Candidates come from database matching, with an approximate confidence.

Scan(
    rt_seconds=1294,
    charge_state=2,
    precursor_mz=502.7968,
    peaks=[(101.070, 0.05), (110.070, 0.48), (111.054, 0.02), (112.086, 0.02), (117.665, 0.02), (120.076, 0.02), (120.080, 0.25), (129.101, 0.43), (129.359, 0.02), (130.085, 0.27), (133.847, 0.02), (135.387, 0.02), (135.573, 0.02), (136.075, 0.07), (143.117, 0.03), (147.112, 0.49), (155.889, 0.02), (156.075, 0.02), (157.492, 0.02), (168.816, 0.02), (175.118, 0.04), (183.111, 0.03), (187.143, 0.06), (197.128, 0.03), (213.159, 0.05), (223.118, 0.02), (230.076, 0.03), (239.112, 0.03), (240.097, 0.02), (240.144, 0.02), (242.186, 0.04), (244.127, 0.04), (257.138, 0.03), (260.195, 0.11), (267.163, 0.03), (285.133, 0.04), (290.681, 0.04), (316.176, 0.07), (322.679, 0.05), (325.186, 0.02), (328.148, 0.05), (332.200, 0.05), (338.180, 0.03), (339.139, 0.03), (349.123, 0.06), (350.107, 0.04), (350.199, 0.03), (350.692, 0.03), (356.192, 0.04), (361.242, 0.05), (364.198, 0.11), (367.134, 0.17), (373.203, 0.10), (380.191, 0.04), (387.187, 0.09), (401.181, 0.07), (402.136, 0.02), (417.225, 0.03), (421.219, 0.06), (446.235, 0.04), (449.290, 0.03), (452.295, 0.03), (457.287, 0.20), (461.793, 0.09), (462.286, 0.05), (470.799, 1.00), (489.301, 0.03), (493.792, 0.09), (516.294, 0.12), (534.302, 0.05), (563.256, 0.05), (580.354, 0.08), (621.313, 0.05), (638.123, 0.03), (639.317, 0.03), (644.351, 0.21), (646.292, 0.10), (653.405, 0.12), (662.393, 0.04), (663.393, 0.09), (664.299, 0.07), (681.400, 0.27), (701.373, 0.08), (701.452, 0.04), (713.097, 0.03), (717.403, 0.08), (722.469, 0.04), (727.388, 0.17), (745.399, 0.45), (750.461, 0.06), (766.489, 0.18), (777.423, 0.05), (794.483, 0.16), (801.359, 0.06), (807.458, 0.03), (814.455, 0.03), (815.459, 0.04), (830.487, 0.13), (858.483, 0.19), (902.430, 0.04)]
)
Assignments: 101.070 -> Q immonium; 112.086 -> R-NH3 immonium; 129.101 -> y_1-H2O; 130.085 -> y_1-NH3; 147.112 -> y_1; 240.144 -> b_2-CH4SO; 242.186 -> y_2-H2O; 260.195 -> y_2; 322.679 -> b_5++; 361.242 -> y_3; 364.198 -> b_6-H2O++; 373.203 -> b_6++; 452.295 -> b_4-CH4SO; 470.799 -> p-CH4SO++; 489.301 -> y_4; 493.792 -> p-H2O++; 516.294 -> b_4; 580.354 -> b_5-CH4SO; 644.351 -> b_5; 681.400 -> b_6-CH4SO; 701.452 -> y_6; 717.403 -> a_6; 727.388 -> b_6-H2O; 745.399 -> b_6; 794.483 -> b_7-CH4SO; 830.487 -> a_7; 858.483 -> b_7
Likeliest peptide: M(ox)RVLQTIK (firm)
Mods: oxidation on M1 | Calculated mass: 1003.5848 Da | Precursor mass error: -5.8 ppm | Share of listed intensity explained: 54% | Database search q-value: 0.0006 | From protein: Peptidyl-prolyl cis-trans isomerase (Fjoh_3911, A5FCZ3) | Position in protein: 151-158 | Neutral mass: 1003.579 Da

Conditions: Biological source: Flavobacterium johnsoniae UW101. The proteins had been digested by trypsin. These spectra were measured on Orbitrap Fusion Lumos.